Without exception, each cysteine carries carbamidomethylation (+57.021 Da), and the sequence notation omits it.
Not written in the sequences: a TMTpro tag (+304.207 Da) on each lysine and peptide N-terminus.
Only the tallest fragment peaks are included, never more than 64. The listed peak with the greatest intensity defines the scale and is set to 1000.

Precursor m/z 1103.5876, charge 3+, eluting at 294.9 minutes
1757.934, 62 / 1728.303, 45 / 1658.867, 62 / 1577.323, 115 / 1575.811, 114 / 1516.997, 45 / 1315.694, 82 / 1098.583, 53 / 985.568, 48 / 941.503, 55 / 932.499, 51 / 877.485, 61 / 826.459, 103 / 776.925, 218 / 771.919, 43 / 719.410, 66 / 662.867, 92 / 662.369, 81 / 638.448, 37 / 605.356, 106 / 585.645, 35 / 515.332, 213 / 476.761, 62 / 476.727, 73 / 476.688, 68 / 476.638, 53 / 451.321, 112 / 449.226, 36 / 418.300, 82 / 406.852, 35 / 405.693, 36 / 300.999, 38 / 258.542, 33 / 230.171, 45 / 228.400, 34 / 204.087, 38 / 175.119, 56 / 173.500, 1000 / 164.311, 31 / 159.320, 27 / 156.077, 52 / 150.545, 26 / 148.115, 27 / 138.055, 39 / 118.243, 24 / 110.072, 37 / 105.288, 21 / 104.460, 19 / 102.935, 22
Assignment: LEDKDDLDVTELSNEQLLDQLVR (90%)
Modifications: only the fixed ones
Theoretical neutral mass: 3307.7644 Da
Precursor error: -7.1 ppm
Taxon: Mus musculus
Precursor neutral mass: 3307.741 Da
Fragment matches:
mz,ion
175.119,y1
515.332,y4
418.300,b1
662.369,b3
605.356,b5 2+
662.867,b6 2+
719.410,b7 2+
776.925,b8 2+
826.459,b9 2+
941.503,b11 2+
1098.583,b14 2+
1315.694,y20-NH3 2+
932.499,b11-H2O 2+

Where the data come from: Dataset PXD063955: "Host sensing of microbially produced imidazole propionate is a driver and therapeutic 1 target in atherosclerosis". The analysed material came from Mus musculus. Proteins were digested with trypsin. Mass spectrometer Orbitrap Fusion, fragmentation HCD.